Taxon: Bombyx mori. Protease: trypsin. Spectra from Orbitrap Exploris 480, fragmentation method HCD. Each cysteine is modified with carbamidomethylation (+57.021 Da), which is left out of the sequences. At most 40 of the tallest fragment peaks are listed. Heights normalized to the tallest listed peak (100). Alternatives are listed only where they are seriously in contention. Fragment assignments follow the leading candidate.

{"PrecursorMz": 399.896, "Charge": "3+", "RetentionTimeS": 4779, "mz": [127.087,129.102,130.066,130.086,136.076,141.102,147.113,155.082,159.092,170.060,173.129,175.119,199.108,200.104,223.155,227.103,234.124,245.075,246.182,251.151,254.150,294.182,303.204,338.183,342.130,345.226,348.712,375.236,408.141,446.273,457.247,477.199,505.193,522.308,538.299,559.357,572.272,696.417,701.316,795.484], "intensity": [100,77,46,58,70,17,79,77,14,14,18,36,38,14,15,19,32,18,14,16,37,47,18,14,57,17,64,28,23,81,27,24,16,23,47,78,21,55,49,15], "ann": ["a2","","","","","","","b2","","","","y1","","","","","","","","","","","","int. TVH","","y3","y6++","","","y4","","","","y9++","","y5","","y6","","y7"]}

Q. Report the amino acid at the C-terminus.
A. Arginine, written R.

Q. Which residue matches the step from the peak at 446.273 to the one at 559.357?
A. Measured gap 113.084 versus residue mass 113.084: a match to leucine or isoleucine (L/I).

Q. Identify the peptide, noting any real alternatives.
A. GPFTVHITGLR
ID confidence: secure, 99%
Other candidates: none close

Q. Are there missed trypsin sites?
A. Missed sites: 0.